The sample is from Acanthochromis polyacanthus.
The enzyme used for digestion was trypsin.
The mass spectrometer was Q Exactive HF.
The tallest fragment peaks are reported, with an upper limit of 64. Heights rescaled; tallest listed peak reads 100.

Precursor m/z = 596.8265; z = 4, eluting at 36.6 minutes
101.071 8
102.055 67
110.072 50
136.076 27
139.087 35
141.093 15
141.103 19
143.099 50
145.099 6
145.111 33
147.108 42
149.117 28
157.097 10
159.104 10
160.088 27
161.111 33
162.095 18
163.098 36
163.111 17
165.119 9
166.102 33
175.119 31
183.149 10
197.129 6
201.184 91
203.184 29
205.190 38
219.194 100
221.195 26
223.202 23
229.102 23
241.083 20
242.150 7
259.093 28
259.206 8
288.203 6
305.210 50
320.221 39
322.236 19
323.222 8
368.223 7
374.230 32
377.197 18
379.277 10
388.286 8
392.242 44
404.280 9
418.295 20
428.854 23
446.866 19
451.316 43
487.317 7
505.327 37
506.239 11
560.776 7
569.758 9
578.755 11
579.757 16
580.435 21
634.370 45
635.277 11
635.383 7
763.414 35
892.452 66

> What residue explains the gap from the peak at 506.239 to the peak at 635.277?
A difference of 129.038 is observed; it matches glutamate (E), residue mass 129.043.

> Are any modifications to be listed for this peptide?
Yes, an iTRAQ 8-plex tag on the N-terminus and an iTRAQ 8-plex tag on K10.

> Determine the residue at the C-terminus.
Arginine, R.

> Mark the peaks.
175.12 [y1]; 377.20 [y3]; 506.24 [y4]; 635.28 [y5]; 392.24 [b1]; 505.33 [b2]; 634.37 [b3]; 763.41 [b4]; 892.45 [b5]; 487.32 [b2-H2O]; 101.07 [immonium Q]; 102.06 [immonium E]; 305.21 [cleaved tag]

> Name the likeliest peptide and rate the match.
(itraq8)-SLEEEIQALK(itraq8)EEMAR
Reliability: high

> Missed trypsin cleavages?
n = 1; after K10.

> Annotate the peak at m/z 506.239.
At m/z 506.239 the ion is y4, which denotes the last 4 residues (EMAR), charge 1+.

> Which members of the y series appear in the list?
y1, y3, y4 and y5.

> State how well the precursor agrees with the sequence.
Theoretical m/z = 596.8292, thus error = -4.6 ppm.